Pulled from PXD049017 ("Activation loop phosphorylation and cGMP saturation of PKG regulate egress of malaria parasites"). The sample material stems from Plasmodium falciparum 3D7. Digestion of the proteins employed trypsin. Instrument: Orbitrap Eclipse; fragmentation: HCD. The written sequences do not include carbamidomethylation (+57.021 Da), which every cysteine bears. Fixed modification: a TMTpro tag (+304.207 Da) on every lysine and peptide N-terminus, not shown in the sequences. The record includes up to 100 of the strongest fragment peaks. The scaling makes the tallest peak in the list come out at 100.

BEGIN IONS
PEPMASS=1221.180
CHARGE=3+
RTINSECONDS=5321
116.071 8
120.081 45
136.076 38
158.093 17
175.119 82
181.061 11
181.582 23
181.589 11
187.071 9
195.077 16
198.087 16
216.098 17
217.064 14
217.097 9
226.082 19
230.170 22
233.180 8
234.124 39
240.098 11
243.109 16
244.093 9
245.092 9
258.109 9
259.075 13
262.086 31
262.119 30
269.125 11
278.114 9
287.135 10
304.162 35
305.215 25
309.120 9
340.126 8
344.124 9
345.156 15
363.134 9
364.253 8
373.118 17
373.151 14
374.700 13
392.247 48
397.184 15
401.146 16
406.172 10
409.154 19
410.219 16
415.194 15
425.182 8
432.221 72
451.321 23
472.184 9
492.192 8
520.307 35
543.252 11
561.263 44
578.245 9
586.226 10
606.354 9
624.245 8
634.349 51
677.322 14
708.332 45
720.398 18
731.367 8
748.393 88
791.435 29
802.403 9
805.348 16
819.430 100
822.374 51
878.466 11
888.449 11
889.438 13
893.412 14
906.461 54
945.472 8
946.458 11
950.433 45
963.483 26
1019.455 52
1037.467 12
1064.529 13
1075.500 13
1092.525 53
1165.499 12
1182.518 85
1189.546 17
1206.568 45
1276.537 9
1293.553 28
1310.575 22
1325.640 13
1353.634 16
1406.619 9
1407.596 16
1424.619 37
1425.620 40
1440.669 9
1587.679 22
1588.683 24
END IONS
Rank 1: SQNNASGENFSQM(ox)NFYNQYS(ph)GANFEQER (99%)
Chemical formula: C145[13C]7H219N42[15N]2O58PS; Theoretical neutral mass: 3660.5174 Da; Intensity explained: 80%; Residues the ladder does not order: Q12-S20
Matched peaks: b5 = 819.430 | b4 = 748.393 | y10-H3PO4 = 1182.518 | y1 = 175.119 | y3 = 432.221 | b6 = 906.461 | b8 = 1092.525 | y9-H3PO4 = 1019.455 | y6 = 822.374 | b3 = 634.349 | b1 = 392.247 | y8 = 950.433 | y5 = 708.332 | b9 = 1206.568 | Imm-F = 120.081 | y4 = 561.263 | y12-H3PO4 13C = 1425.620 | internal-NF-CO = 234.124 | Imm-Y = 136.076 | y12-H3PO4 = 1424.619 | y2 = 304.162 | b2 = 520.307 | internal-M(ox)N = 262.086 | internal-NF = 262.119 | a5 = 791.435 | b7 = 963.483 | cleaved tag = 305.215 | y13-H3PO4 13C = 1588.683 | y13-H3PO4 = 1587.679 | y11-H3PO4 = 1310.575 | internal-M(ox)NF = 409.154 | internal-EN-H2O = 226.082 | a4 = 720.398 | y1-NH3 = 158.093 | b9-NH3 = 1189.546 | internal-SQ = 216.098 | internal-QN = 243.109 | internal-SQ-H2O = 198.087 | y6-NH3 = 805.348 | b10 = 1353.634 | y3-NH3 = 415.194 | y7 = 893.412 | b6-NH3 = 889.438 | a8 = 1064.529 | b8-NH3 = 1075.500 | a10 = 1325.640 | y4-H2O = 543.252 | internal-EQ-H2O = 240.098 | a6 = 878.466 | b7-NH3 = 946.458 | b6-H2O = 888.449 | y2-NH3 = 287.135 | internal-YNQ = 406.172 | internal-EQ = 258.109 | a3 = 606.354 | b5-NH3 = 802.403 | internal-SQM(ox) = 363.134 | b11 = 1440.669 | internal-EN = 244.093 | internal-YN = 278.114 | internal-GE = 187.071 | internal-NFY = 425.182 | b7-H2O = 945.472 | b4-NH3 = 731.367 | a1 = 364.253